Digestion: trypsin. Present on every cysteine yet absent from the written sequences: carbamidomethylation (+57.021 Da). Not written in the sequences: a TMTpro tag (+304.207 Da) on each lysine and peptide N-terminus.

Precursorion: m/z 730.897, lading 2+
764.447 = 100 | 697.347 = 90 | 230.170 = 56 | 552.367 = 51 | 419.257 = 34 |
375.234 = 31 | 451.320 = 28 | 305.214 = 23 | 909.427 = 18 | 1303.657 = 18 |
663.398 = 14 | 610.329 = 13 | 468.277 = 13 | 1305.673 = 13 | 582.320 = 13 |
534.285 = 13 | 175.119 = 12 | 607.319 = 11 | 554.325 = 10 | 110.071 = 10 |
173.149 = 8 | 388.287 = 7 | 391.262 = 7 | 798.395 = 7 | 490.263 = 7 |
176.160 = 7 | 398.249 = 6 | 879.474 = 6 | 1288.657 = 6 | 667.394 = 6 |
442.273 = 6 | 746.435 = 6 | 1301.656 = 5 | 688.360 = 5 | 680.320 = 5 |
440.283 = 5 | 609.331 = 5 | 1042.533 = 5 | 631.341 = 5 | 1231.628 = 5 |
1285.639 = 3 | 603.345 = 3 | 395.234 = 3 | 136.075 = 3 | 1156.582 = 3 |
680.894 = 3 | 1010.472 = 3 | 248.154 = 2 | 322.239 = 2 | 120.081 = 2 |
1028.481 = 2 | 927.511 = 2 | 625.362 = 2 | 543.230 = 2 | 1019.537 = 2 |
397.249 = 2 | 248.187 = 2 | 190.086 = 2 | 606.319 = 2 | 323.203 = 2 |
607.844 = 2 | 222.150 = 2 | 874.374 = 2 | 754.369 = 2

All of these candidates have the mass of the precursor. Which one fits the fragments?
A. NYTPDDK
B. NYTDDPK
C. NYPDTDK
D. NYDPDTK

Result: D, NYDPDTK.

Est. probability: 99%
Assignments: 136.075 imm Y, 305.214 whole tag, 391.262 a1, 419.257 b1, 451.320 y1, 552.367 y2, 554.325 a2, 582.320 b2, 667.394 y3, 680.320 b3-NH3, 697.347 b3, 746.435 y4-H2O, 764.447 y4, 879.474 y5, 909.427 b5, 1010.472 b6, 1042.533 y6